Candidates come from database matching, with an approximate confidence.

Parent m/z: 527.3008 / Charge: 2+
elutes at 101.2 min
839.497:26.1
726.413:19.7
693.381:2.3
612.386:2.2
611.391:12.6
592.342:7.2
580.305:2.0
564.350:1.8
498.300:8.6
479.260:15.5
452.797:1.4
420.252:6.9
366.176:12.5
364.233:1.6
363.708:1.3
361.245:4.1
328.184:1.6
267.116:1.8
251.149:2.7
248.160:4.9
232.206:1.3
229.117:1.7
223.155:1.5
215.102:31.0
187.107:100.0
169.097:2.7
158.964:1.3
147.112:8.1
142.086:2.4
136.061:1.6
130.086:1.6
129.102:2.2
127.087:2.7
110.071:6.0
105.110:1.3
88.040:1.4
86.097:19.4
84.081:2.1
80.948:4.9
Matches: {"DVLDIHITK": "very high, 99%"}
Formula: C47H80N12O15 | Mass error: +0.4 ppm | Bond coverage: 7 of 8
Explained peaks: 84.081: Imm-K-NH3, 86.097: Imm-L/I, 88.040: a1, 110.071: Imm-H, 129.102: y1-H2O, 130.086: y1-NH3, 147.112: y1, 187.107: a2, 215.102: b2, 223.155: IH-CO internal, 229.117: LD internal, 248.160: y2, 251.149: IH internal, 328.184: b3, 361.245: y3, 363.708: y6 2+, 364.233: IHI internal, 366.176: DIH internal, 420.252: y7 2+, 479.260: LDIH internal, 498.300: y4, 611.391: y5, 726.413: y6, 839.497: y7

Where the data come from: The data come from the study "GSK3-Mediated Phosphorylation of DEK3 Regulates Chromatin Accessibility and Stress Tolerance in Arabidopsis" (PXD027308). This sample is of Arabidopsis thaliana origin. The sample: material: seedling nuclei; time: 10 days old; genotype: DEK3 T313D-GFP (phospho-mimic); treatment: GFP immunoprecipitation; extract: anti-GFP pull-down of cross-linked nuclear extract. Proteins were subjected to digestion with trypsin. The fragmentation method was HCD, and the measurements were made on Q Exactive.